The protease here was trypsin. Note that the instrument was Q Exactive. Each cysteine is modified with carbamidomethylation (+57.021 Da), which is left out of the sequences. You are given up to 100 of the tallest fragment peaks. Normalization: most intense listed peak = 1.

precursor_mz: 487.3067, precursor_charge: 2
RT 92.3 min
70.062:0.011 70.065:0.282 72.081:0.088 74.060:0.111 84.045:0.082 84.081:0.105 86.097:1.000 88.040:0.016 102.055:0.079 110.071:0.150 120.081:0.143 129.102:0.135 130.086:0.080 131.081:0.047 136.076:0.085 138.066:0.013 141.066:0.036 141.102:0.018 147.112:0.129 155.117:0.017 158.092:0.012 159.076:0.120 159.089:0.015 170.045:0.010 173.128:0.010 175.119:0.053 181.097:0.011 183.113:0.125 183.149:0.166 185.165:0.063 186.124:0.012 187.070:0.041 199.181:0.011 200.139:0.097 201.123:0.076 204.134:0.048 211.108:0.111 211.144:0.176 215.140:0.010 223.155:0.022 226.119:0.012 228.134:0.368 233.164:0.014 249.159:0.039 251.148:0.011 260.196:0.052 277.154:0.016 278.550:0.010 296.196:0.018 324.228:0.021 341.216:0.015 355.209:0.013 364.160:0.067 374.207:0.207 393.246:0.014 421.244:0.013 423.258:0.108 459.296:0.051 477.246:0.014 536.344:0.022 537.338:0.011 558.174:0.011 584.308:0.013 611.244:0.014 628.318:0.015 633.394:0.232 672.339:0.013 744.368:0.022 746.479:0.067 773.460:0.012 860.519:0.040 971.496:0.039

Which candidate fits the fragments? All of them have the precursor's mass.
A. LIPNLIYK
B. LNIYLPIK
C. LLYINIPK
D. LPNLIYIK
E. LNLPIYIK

Candidate E, LNLPIYIK. Matching b and y ions: 5 for A, 7 for B, 2 for C, 6 for D and 9 for E.

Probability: 99%
Peaks accounted for:
P immonium: 70.07
K-NH3 immonium: 84.08
L/I immonium: 86.10
y1-H2O: 129.10
y1-NH3: 130.09
Y immonium: 136.08
y1: 147.11
LP-CO internal: 183.15
a2: 200.14
b2-NH3: 211.11
LP internal: 211.14
b2: 228.13
IY-CO internal: 249.16
y2: 260.20
IY internal: 277.15
LPI internal: 324.23
b3: 341.22
PIY internal: 374.21
b4-NH3: 421.24
y3: 423.26
y4: 536.34
y5: 633.39
y6: 746.48
y7: 860.52